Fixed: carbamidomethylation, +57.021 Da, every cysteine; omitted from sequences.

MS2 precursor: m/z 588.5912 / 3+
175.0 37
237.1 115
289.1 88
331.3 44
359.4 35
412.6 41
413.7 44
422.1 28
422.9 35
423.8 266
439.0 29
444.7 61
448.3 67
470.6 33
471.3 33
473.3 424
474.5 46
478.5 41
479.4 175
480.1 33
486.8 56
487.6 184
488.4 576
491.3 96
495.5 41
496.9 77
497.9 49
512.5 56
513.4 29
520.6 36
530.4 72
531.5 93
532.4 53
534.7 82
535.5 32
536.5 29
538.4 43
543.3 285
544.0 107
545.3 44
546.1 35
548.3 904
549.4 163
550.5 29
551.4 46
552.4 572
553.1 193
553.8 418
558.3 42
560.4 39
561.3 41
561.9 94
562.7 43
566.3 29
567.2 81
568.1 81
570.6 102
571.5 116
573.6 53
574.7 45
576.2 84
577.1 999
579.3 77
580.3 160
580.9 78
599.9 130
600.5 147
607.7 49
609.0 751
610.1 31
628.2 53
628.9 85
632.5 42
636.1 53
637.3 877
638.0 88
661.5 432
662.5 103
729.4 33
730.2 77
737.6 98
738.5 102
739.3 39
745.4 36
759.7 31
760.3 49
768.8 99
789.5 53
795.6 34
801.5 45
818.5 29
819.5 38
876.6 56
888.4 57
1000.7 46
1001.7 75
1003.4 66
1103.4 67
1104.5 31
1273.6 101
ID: NIHESCM(+15.99)SQIGW(+15.99)NR, 0.70 or NIH(+15.99)ESCMSQIGW(+15.99)NR, 0.15
Protein: Glucose-6-phosphate 1-dehydrogenase (G6PD, P11413)
Position in protein: 153-166
Precursor neutral mass: 1762.752 Da
Fragment annotation (first sequence): 175.0 -> y1 | 289.1 -> y2 | 439.0 -> y7++ | 444.7 -> b7++ | 473.3 -> y3-H2O | 474.5 -> y3-H2O isotope | 479.4 -> b8-H2O++ | 488.4 -> b8++ | 491.3 -> y3 | 512.5 -> y8++ | 543.3 -> b9-H2O++ | 548.3 -> y4 | 549.4 -> y4 isotope | 552.4 -> b9++ | 599.9 -> b10-H2O++ | 609.0 -> b10++ | 637.3 -> b11++ | 661.5 -> y5 | 662.5 -> y5 isotope | 738.5 -> b12++ | 768.8 -> y12++ | 789.5 -> y6 | 876.6 -> y7 | 888.4 -> b7 | 1103.4 -> b9 | 1104.5 -> b9 isotope | 1273.6 -> b11

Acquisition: The origin of the sample is Homo sapiens. Recorded for this sample: genotype: G6PD site-specific acetyl-lysine K89; extract: in-gel trypsin digest of G6PD band. Digestion enzyme: trypsin. Run on LTQ Orbitrap, fragmented with CID. MS2 resolution: low (0.5 m/z tolerance).